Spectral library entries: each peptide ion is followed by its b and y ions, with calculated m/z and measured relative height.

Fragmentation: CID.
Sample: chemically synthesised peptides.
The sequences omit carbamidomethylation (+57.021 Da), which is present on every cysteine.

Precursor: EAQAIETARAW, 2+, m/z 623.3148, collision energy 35
205.097 (22) = y1+
276.134 (30) = y2+
329.146 (5) = b3+
400.183 (12) = b4+
432.235 (32) = y3+
459.246 (6) = y8++
485.751 (12) = b9++
503.272 (22) = y4+
513.267 (48) = b5+
521.270 (33) = b10++
523.275 (18) = y9++
558.793 (29) = y10++
604.320 (33) = y5+
642.309 (10) = b6+
733.363 (100) = y6+
743.357 (9) = b7+
814.394 (11) = b8+
846.447 (24) = y7+
917.484 (17) = y8+
970.495 (41) = b9+
1041.532 (63) = b10+
1045.542 (3) = y9+
1116.580 (6) = y10+

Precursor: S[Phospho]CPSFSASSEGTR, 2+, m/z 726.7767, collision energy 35
276.167 (9) = y2+
328.036 (20) = b2+
333.188 (14) = y3+
354.170 (2) = y7++
425.089 (5) = b3+
462.231 (19) = y4+
471.220 (1) = y9++
512.121 (4) = b4+
514.736 (2) = y10++
549.263 (24) = y5+
563.262 (93) = y11++
636.295 (47) = y6+
643.278 (10) = y12++
659.190 (10) = b5+
707.332 (30) = y7+
746.221 (1) = b6+
794.364 (85) = y8+
817.259 (4) = b7+
941.432 (18) = y9+
991.323 (2) = b9+
1028.464 (30) = y10+
1120.365 (7) = b10+
1125.517 (100) = y11+
1278.434 (2) = b12+

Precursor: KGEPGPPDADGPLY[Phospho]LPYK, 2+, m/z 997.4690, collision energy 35
310.176 (2) = y2+
315.166 (4) = b3+
407.229 (22) = y3+
425.209 (2) = b9++
469.241 (4) = b5+
511.233 (1) = b11++
520.313 (14) = y4+
559.759 (2) = b12++
566.293 (2) = b6+
608.786 (1) = y10++
616.301 (3) = b13++
714.826 (3) = y12++
737.816 (6) = b14++
763.343 (20) = y5+
778.373 (29) = b8+
791.863 (3) = y14++
794.358 (7) = b15++
840.389 (70) = y15++
842.885 (3) = b16++
849.410 (8) = b9+
876.427 (4) = y6+
904.911 (10) = y16++
924.416 (13) = b17++
933.422 (19) = y17++
964.437 (100) = b10+
973.479 (9) = y7+
1021.458 (4) = b11+
1030.501 (99) = y8+
1118.511 (2) = b12+
1145.528 (7) = y9+
1216.565 (34) = y10+
1231.595 (6) = b13+
1331.592 (4) = y11+
1428.645 (3) = y12+
1474.625 (12) = b14+
1525.697 (8) = y13+
1582.719 (4) = y14+
1587.709 (39) = b15+
1679.772 (21) = y15+
1847.825 (4) = b17+

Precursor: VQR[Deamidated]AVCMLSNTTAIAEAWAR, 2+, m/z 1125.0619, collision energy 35
385.219 (3) = b3+
432.235 (14) = y3+
456.257 (5) = b4+
503.272 (20) = y4+
555.325 (6) = b5+
631.305 (1) = b11++
632.315 (34) = y5+
703.352 (100) = y6+
715.356 (2) = b6+
816.436 (52) = y7+
846.396 (4) = b7+
847.903 (2) = y15++
887.473 (26) = y8+
897.437 (2) = y16++
959.480 (16) = b8+
988.521 (25) = y9+
1002.487 (3) = b18++
1011.498 (13) = y18++
1046.512 (6) = b9+
1075.528 (2) = y19++
1089.569 (22) = y10+
1160.555 (6) = b10+
1203.612 (24) = y11+
1261.603 (12) = b11+
1290.644 (62) = y12+
1362.650 (5) = b12+
1403.728 (22) = y13+
1433.688 (15) = b13+
1534.768 (10) = y14+
1546.772 (28) = b14+
1617.809 (13) = b15+
1694.799 (25) = y15+
1746.851 (6) = b16+
1793.867 (6) = y16+
1817.888 (5) = b17+
1864.904 (6) = y17+

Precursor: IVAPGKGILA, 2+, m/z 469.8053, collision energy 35
203.139 (4) = y2+
213.160 (47) = b2+
284.197 (30) = b3+
328.211 (3) = y7++
363.729 (27) = y8++
381.250 (5) = b4+
413.263 (6) = y9++
425.281 (19) = b9++
438.271 (2) = b5+
558.361 (1) = y6+
566.366 (5) = b6+
655.414 (53) = y7+
726.451 (100) = y8+
736.472 (7) = b8+
825.519 (2) = y9+
849.556 (2) = b9+

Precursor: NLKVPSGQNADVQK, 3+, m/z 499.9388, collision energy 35
147.113 (7) = y1+
187.624 (1) = y3++
228.134 (1) = b2+
275.171 (7) = y2+
276.679 (3) = b5++
320.195 (5) = b6++
337.677 (17) = y6++
348.706 (13) = b7++
356.229 (44) = b3+
374.240 (11) = y3+
401.706 (21) = y7++
412.735 (100) = b8++
430.217 (15) = y8++
455.298 (58) = b4+
469.756 (42) = b9++
473.733 (6) = y9++
489.267 (53) = y4+
505.275 (5) = b10++
522.259 (32) = y10++
552.350 (2) = b5+
560.304 (59) = y5+
562.788 (13) = b11++
571.794 (45) = y11++
612.323 (9) = b12++
635.841 (4) = y12++
639.382 (20) = b6+
674.347 (88) = y6+
676.352 (53) = b13++
692.383 (5) = y13++
696.404 (17) = b7+
802.405 (2) = y7+
824.462 (13) = b8+

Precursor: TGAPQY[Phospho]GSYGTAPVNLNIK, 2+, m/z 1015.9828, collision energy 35
374.240 (3) = y3+
455.225 (1) = b5+
487.324 (3) = y4+
601.367 (8) = y5+
698.255 (4) = b6+
700.435 (2) = y6+
755.276 (1) = b7+
797.488 (56) = y7+
842.308 (3) = b8+
852.903 (2) = y15++
868.525 (16) = y8+
901.430 (100) = y16++
936.948 (11) = y17++
969.573 (6) = y9+
1005.371 (4) = b9+
1026.594 (15) = y10+
1062.393 (1) = b10+
1163.441 (4) = b11+
1189.658 (9) = y11+
1234.478 (16) = b12+
1276.690 (4) = y12+
1333.711 (13) = y13+
1430.599 (5) = b14+
1544.642 (2) = b15+
1576.741 (4) = y14+
1657.726 (3) = b16+
1771.769 (1) = b17+
1884.853 (1) = b18+

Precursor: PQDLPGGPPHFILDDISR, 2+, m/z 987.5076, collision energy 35
341.146 (22) = b3+
375.235 (18) = y3+
454.230 (15) = b4+
490.262 (26) = y4+
498.749 (1) = b10++
551.282 (2) = b5+
558.296 (2) = y9++
572.283 (1) = b11++
605.289 (8) = y5+
606.822 (4) = y10++
608.304 (2) = b6+
655.349 (6) = y11++
665.325 (6) = b7+
683.859 (6) = y12++
685.367 (2) = b13++
712.370 (15) = y13++
718.373 (20) = y6+
760.896 (66) = y14++
762.378 (14) = b8+
800.394 (12) = b15++
817.438 (98) = y15++
831.457 (19) = y7+
856.936 (7) = b16++
859.431 (6) = b9+
874.952 (15) = y16++
900.452 (4) = b17++
938.981 (7) = y17++
978.525 (62) = y8+
996.490 (7) = b10+
1115.584 (7) = y9+
1143.558 (13) = b11+
1212.637 (14) = y10+
1256.642 (14) = b12+
1309.690 (44) = y11+
1366.711 (12) = y12+
1369.726 (8) = b13+
1423.733 (12) = y13+
1484.753 (21) = b14+
1520.786 (100) = y14+
1599.780 (11) = b15+
1633.870 (6) = y15+
1712.864 (2) = b16+
1748.897 (4) = y16+
1799.896 (4) = b17+

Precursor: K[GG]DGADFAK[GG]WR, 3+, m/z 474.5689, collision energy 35
175.119 (10) = y1+
243.619 (6) = b4++
301.132 (4) = b5++
302.172 (24) = y3++
337.690 (28) = y4++
358.172 (6) = b2+
361.198 (100) = y2+
374.667 (7) = b6++
410.185 (15) = b7++
411.224 (57) = y5++
415.194 (2) = b3+
468.738 (5) = y6++
486.231 (5) = b4+
504.257 (4) = y7++
531.254 (40) = b8++
532.767 (7) = y8++
590.281 (3) = y9++
601.258 (48) = b5+
603.336 (92) = y3+
624.294 (11) = b9++
674.373 (28) = y4+
748.326 (33) = b6+
819.363 (15) = b7+
821.442 (4) = y5+

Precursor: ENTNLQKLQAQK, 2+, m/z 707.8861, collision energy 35
275.171 (13) = y2+
345.140 (12) = b3+
346.208 (73) = y3+
422.256 (3) = y7++
459.183 (2) = b4+
471.256 (2) = b8++
474.267 (87) = y4+
535.285 (2) = b9++
535.819 (23) = y9++
572.267 (1) = b5+
586.343 (14) = y10++
587.351 (100) = y5+
634.833 (11) = b11++
643.365 (27) = y11++
700.326 (3) = b6+
715.446 (2) = y6+
828.421 (22) = b7+
843.505 (1) = y7+
941.505 (41) = b8+
956.589 (2) = y8+
1069.564 (30) = b9+
1070.632 (27) = y9+
1140.601 (16) = b10+
1268.659 (28) = b11+